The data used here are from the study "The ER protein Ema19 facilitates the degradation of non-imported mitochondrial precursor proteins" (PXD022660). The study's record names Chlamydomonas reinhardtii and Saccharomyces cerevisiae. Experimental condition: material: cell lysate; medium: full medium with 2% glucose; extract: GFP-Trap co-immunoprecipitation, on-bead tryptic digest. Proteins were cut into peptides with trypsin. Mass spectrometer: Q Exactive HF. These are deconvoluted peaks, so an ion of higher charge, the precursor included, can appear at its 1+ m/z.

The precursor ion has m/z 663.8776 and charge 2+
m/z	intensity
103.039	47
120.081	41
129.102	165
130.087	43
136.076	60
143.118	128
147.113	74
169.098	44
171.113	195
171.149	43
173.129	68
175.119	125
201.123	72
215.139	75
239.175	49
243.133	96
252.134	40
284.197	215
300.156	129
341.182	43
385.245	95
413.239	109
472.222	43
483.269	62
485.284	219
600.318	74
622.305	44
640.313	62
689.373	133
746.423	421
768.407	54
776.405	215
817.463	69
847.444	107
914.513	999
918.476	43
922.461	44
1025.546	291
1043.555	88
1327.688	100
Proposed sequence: LGIEPAPC[Carbamidomethyl]TLKK - 0.99
Modified residues: carbamidomethylation on C8; Formula: C59H103N15O17S; Monoisotopic mass: 1325.7377 Da; Precursor mass error: +2.2 ppm; Explained intensity: 68%; Backbone bonds with an ion: 6 of 11; Source protein: Ribose-phosphate pyrophosphokinase 1 (PRS1, P32895); Position in protein: 23-34; Organism: Saccharomyces cerevisiae; Neutral mass: 1325.741 Da; Order not fixed by the main ion series: L1-G2, P7-K11
Peaks accounted for: 129.102 [y1-H2O+] | 130.087 [y1-NH3+] | 143.118 [a2+] | 147.113 [y1+] | 169.098 [int PA] | 171.113 [b2+] | 215.139 [int TL] | 243.133 [int IE] | 284.197 [b3+] | 300.156 [int GIE] | 385.245 [a4+] | 413.239 [b4+] | 472.222 [int PC[Carbamidomethyl]TL] | 600.318 [int PC[Carbamidomethyl]TLK] | 640.313 [int PAPC[Carbamidomethyl]TL] | 746.423 [y6+] | 817.463 [y7+] | 914.513 [y8+] | 1025.546 [y9-H2O+] | 1043.555 [y9+]